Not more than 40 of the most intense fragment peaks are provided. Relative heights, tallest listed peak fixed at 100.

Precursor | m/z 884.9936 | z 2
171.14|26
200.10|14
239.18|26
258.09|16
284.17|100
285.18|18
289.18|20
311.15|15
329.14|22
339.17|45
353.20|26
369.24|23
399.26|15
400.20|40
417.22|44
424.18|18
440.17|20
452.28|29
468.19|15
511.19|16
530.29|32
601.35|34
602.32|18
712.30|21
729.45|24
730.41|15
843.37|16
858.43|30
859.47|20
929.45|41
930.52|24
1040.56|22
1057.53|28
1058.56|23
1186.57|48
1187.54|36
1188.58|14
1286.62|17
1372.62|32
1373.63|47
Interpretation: IGLISVEQAEQAIQAAK
Reliability: firm
Modifications: none
Elemental formula: C77H133N21O26
Precursor mass error: -0.2 ppm
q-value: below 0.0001
Protein: L-glutamate gamma-semialdehyde dehydrogenase (Tery_3446, Q10YY5)
Residues: 534-550
Precursor neutral mass: 1767.973 Da
Residues the ladder does not order: I1-G2, S5-V6, A15-K17
Peak labels: 171.14 (b2), 200.10 (y2-18), 284.17 (b3), 289.18 (y3), 369.24 (a4), 399.26 (y4-18), 400.20 (y4-17), 417.22 (y4), 530.29 (y5), 601.35 (y6), 712.30 (b7), 729.45 (y7), 730.41 (y7 13C), 858.43 (y8), 859.47 (y8 13C), 929.45 (y9), 930.52 (y9 13C), 1040.56 (b10), 1057.53 (y10), 1058.56 (y10 13C), 1186.57 (y11), 1187.54 (y11 13C), 1372.62 (y13)

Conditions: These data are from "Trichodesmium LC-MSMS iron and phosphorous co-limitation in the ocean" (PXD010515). Species: Trichodesmium erythraeum IMS101. Conditions of this sample: strain: IMS101. Peptides were produced with trypsin as the protease. The experiment used Orbitrap Fusion as its mass spectrometer. Fragment tolerance: 0.5 m/z.